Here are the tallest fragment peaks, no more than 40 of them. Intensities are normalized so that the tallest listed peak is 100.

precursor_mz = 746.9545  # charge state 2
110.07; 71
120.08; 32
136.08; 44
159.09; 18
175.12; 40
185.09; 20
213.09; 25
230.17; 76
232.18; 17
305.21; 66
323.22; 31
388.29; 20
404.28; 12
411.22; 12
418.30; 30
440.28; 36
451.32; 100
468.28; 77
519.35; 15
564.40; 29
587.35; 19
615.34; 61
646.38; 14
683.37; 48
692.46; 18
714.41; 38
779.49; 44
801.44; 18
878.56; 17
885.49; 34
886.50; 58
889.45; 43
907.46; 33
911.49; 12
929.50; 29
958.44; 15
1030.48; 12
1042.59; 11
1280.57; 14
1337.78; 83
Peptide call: (tmtpro)-YFVSQLK(tmtpro)
Conf.: 99%
Modified residues: a TMTpro tag on the N-terminus and a TMTpro tag on K7
Monoisotopic mass: 1491.8946 Da
Intensity explained: 47%
From protein: Large ribosomal subunit protein eL20 (Rpl18a, P62717)
Residues: 46-52
Observed mass: 1491.894 Da
Order not fixed by the main ion series: none
Identified fragments: 451.32 -> y1, 468.28 -> b1, 305.21 -> whole tag, 615.34 -> b2, 779.49 -> y4, 136.08 -> Imm-Y, 714.41 -> b3, 440.28 -> a1, 120.08 -> Imm-F, 564.40 -> y2, 929.50 -> b5, 587.35 -> a2, 801.44 -> b4, 692.46 -> y3, 878.56 -> y5, 911.49 -> b5-H2O, 1042.59 -> b6

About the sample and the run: In terms of species, the sample is from Mus musculus. The sample: material: chondrocytes; extract: total protein (unenriched); fraction: 09. The enzyme used for digestion was trypsin. The instrument in this experiment was Orbitrap Fusion Lumos.